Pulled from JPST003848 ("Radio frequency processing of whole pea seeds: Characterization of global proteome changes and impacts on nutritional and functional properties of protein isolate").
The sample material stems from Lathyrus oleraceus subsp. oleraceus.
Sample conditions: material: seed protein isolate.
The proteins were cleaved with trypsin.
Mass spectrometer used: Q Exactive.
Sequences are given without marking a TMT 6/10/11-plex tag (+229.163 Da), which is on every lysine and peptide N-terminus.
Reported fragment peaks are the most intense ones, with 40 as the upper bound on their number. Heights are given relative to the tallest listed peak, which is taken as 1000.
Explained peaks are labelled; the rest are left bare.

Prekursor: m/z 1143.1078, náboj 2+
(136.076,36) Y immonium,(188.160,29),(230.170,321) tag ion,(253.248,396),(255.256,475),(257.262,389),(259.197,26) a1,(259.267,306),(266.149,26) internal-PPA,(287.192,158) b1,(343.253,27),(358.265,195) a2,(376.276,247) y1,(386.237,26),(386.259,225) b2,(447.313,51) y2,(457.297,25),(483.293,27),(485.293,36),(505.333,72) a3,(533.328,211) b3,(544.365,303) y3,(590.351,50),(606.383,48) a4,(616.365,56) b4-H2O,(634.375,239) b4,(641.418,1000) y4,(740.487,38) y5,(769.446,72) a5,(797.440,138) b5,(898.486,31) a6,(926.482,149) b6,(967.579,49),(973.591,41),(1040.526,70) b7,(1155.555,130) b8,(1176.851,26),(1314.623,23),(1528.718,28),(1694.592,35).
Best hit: GVFTYENDTTSTVPPAK
Confidence: high, 99%
Calculated monoisotopic mass: 2284.1993 Da
Precursor error: +0.8 ppm
Explained intensity: 66%